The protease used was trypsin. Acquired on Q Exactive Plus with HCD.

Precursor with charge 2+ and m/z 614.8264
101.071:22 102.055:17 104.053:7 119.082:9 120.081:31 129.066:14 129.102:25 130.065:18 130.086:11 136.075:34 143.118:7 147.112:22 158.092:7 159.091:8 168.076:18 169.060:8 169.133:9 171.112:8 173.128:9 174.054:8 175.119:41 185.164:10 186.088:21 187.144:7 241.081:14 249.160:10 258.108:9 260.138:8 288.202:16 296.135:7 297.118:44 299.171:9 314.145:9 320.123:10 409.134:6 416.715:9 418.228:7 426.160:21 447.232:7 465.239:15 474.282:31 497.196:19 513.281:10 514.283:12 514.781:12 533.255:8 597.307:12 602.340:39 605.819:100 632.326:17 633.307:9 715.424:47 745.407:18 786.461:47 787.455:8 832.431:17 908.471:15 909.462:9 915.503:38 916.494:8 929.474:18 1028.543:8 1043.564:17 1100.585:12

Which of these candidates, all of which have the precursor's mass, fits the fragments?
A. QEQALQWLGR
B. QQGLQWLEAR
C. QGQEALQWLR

Answer: C
Ion types: b and y; matched: 3 for A, 4 for B and 11 for C.

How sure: 0.99
Identified fragments: 175.12: y1; 288.20: y2; 474.28: y3; 602.34: y4; 715.42: y5; 786.46: y6; 915.50: y7; 1043.56: y8; 1100.59: y9; 186.09: b2; 314.15: b3; 513.28: y8-18^2; 168.08: b2-18; 169.06: b2-17; 296.14: b3-18; 297.12: b3-17; 426.16: b4-17; 497.20: b5-17; 101.07: a1; 158.09: a2; 605.82: p-18^2; 258.11: internal-QE; 102.06: E immonium; 159.09: W immonium